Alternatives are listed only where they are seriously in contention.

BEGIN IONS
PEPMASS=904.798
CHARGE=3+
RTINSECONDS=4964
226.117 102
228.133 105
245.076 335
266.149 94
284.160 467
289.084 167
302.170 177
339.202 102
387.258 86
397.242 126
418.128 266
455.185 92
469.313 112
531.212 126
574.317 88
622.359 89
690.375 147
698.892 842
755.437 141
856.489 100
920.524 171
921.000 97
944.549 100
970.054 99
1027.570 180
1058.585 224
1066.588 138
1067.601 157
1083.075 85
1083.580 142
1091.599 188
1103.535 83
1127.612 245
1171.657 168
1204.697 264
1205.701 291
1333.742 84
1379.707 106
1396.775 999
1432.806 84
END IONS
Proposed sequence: [+42.0106]-MDELQDVQLTEIKPLLNDKNGTR, 90%
Modified residues: acetylation on the N-terminus; Chemical formula: C115H194N32O41S; Monoisotopic mass: 2711.3800 Da; Bonds covered: 8 of 22; From protein: Protein NDRG3 (NDRG3, Q9UGV2); Position in protein: 1-23; Organism: Homo sapiens
Explained peaks: y10 1127.612; y15++ 856.489; y16++ 920.524; y17++ 970.054; y18++ 1027.570; y19++ 1091.599; b2 289.084; b3 418.128; b4 531.212; y19-NH3++ 1083.075; y19-NH3++ isotope 1083.580

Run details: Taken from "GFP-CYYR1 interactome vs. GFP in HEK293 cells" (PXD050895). The sample was obtained from Homo sapiens. Recorded for this sample: strain: HEK293; material: cell lysate; extract: GFP-Trap affinity pull-down. Protease for the digest: trypsin. MS/MS on Q Exactive HF-X, fragmentation by HCD.